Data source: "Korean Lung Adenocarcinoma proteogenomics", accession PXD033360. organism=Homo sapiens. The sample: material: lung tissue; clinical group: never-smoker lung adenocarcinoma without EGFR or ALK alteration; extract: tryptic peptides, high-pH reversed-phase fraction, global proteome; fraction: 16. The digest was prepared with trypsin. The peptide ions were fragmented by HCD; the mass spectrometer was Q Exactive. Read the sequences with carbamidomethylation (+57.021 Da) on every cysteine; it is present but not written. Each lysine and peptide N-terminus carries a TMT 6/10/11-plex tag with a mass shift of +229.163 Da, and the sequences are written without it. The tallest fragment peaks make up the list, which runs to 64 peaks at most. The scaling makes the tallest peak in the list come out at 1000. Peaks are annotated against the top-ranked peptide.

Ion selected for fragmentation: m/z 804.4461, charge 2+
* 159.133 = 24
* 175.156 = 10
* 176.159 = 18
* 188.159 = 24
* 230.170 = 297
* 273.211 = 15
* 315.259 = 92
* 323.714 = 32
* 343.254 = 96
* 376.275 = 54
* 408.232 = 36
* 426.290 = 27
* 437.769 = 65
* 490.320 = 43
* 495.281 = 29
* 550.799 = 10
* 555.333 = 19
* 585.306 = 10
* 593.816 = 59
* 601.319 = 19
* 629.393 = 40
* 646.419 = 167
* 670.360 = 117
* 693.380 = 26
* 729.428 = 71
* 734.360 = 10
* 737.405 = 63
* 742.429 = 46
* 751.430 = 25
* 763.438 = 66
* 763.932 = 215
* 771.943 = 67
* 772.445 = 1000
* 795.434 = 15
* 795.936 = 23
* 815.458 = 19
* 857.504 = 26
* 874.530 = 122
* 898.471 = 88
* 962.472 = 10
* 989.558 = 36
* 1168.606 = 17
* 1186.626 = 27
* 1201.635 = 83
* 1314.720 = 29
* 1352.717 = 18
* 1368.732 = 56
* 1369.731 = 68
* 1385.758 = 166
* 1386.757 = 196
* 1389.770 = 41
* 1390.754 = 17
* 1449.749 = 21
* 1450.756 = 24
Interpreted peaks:
m/z 230.170: cleaved tag
m/z 315.259: a1
m/z 343.254: b1
m/z 376.275: y1
m/z 426.290: b2-CH4SO
m/z 437.769: y5++
m/z 490.320: y2
m/z 495.281: y6++
m/z 550.799: y7-H2O++
m/z 555.333: b3-CH4SO
m/z 601.319: b3-H2O
m/z 629.393: y3-NH3
m/z 646.419: y3
m/z 670.360: b4-CH4SO
m/z 734.360: b4
m/z 772.445: prec-CH4SO++
m/z 795.434: prec-H2O++
m/z 795.936: prec-NH3++
m/z 857.504: y5-NH3
m/z 874.530: y5
m/z 898.471: b6-CH4SO
m/z 962.472: b6
m/z 989.558: y6
m/z 1201.635: y8-CH4SO
First choice: LM(ox)EDLDRNK
Chance of being right: 0.99
Formula: C62[13C]8H120N16[15N]2O22S
Theoretical neutral mass: 1606.8754 Da
Explained intensity: 62%
Bond coverage: 6 of 8
Organism: Homo sapiens